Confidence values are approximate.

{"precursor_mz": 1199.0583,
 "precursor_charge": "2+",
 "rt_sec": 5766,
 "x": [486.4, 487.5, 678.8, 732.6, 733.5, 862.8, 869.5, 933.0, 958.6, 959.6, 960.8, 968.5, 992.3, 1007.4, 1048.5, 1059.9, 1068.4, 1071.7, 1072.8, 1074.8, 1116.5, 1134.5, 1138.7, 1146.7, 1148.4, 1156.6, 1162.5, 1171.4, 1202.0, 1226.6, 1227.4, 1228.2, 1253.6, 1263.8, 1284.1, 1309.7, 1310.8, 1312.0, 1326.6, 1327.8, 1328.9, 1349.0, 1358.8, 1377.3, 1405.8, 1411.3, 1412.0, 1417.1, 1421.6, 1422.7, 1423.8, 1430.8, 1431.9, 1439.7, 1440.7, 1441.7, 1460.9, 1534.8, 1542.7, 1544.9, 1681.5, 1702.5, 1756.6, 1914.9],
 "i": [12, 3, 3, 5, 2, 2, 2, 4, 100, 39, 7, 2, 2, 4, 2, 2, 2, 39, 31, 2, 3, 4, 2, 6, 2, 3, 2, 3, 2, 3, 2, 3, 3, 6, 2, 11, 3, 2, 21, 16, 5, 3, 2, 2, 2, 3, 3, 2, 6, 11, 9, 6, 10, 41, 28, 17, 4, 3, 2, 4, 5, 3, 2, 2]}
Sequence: FLQM[Oxidation]SDDNPYVIPEMDPTLR (prob. 90%)
Elemental formula: C105H161N25O35S2 | Theoretical neutral mass: 2396.1028 Da | Explained intensity: 71% | Observed mass: 2396.102 Da | Stretches of unproven order: F1-D7, P9-V11, P13-E14, M15-D16, P17-R20
Explained peaks:
ion	m/z
y4	486.4
y6	732.6
y8	958.6
y9	1071.7
y12	1430.8
y13	1544.9
b11	1326.6
b12	1439.7
b11-17	1309.7
b12-17	1422.7
y4+i	487.5
y6+i	733.5
y8+i	959.6
y9+i	1072.8
b11-17+i	1310.8
b11+i	1327.8
b12-17+i	1423.8
b12+i	1440.7

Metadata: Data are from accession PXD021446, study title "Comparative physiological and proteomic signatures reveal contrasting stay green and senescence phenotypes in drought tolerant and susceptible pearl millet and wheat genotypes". Species in the dataset: Triticum aestivum and [Pennisetum] glaucum subsp. monodii. Experimental condition: extract: total protein, SDS-PAGE pre-fractionated, in-gel tryptic digest. The digest was prepared with trypsin. The peptide ions were fragmented by CID; the mass spectrometer was LTQ Orbitrap Elite. The fragment scans are low resolution (about ±0.5 m/z).